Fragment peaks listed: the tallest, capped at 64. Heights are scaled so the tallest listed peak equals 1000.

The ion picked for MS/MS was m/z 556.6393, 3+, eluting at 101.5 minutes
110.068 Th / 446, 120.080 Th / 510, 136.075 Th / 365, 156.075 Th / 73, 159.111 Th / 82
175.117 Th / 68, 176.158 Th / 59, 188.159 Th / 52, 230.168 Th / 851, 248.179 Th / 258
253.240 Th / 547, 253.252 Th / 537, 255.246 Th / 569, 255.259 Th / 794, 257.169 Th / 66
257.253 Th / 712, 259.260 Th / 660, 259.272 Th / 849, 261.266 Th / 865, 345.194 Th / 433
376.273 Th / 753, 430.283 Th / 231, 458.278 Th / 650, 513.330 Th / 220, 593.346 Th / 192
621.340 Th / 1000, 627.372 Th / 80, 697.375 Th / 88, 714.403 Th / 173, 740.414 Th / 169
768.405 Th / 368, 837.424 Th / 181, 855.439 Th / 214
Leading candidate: [TMT6plex]-DIYFSVSNHK[TMT6plex]
Confidence: 99%
Could also be: none
Formula: C71[13C]8H120N16[15N]2O21
Theoretical neutral mass: 1666.9085 Da
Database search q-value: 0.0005
Protein match: Protein disulfide-isomerase (MGAL_10B041861, A0A8B6G1S8)
Residues: 284-293
Precursor neutral mass: 1666.896 Da
Order not fixed by the main ion series: none
Fragment ions:
376.273,y1
513.330,y2
257.169,y2 2+
627.372,y3
714.403,y4
345.194,b1
458.278,b2
621.340,b3
768.405,b4
855.439,b5
697.375,y4-NH3
837.424,b5-H2O
430.283,a2
593.346,a3
740.414,a4
110.068,immonium H
120.080,immonium F
136.075,immonium Y
230.168,intact tag

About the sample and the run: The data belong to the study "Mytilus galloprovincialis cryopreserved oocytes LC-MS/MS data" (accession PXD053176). In terms of species, the sample is from Mytilus galloprovincialis. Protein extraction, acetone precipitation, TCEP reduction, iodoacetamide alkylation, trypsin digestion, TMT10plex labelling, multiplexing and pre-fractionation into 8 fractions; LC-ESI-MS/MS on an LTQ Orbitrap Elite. Sample details: material: oocytes; multiplexed conditions: seawater control, DMSO 1.5 M, ethylene glycol 1.5 M, each cryoprotectant with flash freezing or monitored slow freezing; fraction: 7. The protease used was trypsin. What were the spectra measured on? LTQ Orbitrap Elite.